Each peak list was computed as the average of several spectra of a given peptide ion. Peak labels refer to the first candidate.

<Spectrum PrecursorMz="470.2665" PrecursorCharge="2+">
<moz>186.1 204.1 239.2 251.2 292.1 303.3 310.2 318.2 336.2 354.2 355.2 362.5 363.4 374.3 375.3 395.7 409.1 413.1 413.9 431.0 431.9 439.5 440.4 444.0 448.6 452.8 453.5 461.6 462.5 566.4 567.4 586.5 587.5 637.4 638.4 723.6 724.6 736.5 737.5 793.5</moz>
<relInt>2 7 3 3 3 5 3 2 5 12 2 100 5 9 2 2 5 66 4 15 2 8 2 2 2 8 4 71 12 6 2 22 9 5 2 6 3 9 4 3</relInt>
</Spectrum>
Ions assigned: y2 204.1; y3 303.3; y4 374.3; y6 586.5; y7 723.6; y7 2+ 362.5; y8 2+ 413.1; b3 354.2; b5 566.4; b6 637.4; b7 736.5; b8 793.5; b3-H2O 336.2; precursor-H2O 2+ 461.6; b3 13C 355.2; y4 13C 375.3; b5 13C 567.4; y6 13C 587.5; b6 13C 638.4; y7 13C 724.6; b7 13C 737.5
Sequences that fit:
1. DTHLVAVGK: 99%
Modifications: none | Calculated monoisotopic mass: 938.5185 Da | From protein: Deoxyribonuclease-1 (Dnase1, P21704) | Location: 64-72

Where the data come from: The analysed material came from Rattus norvegicus. MS2 fragmentation method: CID. The fragment scans are low resolution (about ±0.5 m/z).